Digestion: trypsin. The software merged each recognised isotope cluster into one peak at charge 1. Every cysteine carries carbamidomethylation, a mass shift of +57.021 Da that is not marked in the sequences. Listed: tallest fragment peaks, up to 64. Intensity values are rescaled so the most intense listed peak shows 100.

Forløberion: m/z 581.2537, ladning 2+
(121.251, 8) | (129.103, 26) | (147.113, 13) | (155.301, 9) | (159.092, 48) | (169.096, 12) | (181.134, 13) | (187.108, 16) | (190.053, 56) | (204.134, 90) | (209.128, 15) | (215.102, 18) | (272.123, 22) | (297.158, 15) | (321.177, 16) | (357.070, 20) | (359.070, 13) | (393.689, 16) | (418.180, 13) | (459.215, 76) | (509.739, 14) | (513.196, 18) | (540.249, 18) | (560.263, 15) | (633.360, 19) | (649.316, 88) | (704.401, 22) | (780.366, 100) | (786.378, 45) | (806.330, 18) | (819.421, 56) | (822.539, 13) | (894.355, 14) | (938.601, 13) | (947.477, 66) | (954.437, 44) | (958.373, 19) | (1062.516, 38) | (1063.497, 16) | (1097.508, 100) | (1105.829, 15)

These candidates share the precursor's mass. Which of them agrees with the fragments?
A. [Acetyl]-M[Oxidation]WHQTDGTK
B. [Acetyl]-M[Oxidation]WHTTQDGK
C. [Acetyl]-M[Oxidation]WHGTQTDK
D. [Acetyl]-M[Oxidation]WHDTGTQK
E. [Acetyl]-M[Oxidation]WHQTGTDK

Answer: B
Matched b and y ions: 6 for A, 8 for B, 6 for C, 6 for D and 6 for E.

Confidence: 0.99
Ions assigned:
| m/z | ion |
|---|---|
| 129.103 | y1-H2O+ |
| 147.113 | y1+ |
| 159.092 | imm. W |
| 187.108 | y2-NH3+ |
| 190.053 | b1+ |
| 204.134 | y2+ |
| 393.689 | y7++ |
| 513.196 | b3+ |
| 649.316 | y6+ |
| 786.378 | y7+ |
| 954.437 | y8-H2O+ |
| 958.373 | b7+ |